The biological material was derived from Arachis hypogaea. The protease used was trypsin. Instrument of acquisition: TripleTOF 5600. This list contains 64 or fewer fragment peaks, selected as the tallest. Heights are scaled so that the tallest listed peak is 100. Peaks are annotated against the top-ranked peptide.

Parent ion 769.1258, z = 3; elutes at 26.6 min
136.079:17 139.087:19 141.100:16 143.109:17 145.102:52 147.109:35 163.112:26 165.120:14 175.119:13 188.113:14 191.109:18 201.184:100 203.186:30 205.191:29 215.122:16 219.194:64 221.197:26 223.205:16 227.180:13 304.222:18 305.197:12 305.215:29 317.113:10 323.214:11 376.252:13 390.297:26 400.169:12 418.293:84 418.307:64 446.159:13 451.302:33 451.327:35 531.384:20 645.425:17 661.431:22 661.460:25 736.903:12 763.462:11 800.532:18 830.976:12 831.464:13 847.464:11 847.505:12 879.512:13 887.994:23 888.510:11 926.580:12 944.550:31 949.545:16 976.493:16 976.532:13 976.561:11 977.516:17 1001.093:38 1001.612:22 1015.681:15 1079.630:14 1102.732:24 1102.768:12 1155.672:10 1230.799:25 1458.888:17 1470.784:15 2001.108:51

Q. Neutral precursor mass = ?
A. 2304.356 Da, where the mass equals 3 times (m/z − 1.00728).

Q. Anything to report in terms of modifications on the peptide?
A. Yes, it carries an iTRAQ 8-plex tag on the N-terminus and an iTRAQ 8-plex tag on K15.

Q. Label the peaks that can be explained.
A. 451.327 y(1); 661.460 y(3); 1015.681 y(6); 1102.732 y(7); 1230.799 y(8); 1458.888 y(10); 830.976 y(12)^2; 887.994 y(13)^2; 944.550 y(14)^2; 418.293 b(1); 531.384 b(2); 645.425 b(3); 847.505 b(5); 976.532 b(6); 800.532 y(4)-17; 1470.784 b(11)-18; 390.297 a(1); 763.462 precursor-17^3; 317.113 int(NSD); 305.215 tag ion

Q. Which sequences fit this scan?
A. [iTRAQ8plex]-IINSDEVQSVVRPIK[iTRAQ8plex] (prob. 99%)

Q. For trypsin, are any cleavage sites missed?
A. Missed cleavages: none.

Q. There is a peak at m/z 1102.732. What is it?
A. The peak at m/z 1102.732 is the ion y(7), which here means the last 7 residues (SVVRPIK), charge 1+.

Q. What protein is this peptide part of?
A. Large ribosomal subunit protein uL4 C-terminal domain-containing protein (Ahy_B06g082230, A0A444YN65), residues 298 to 312 (other genes whose proteins hold it: 2).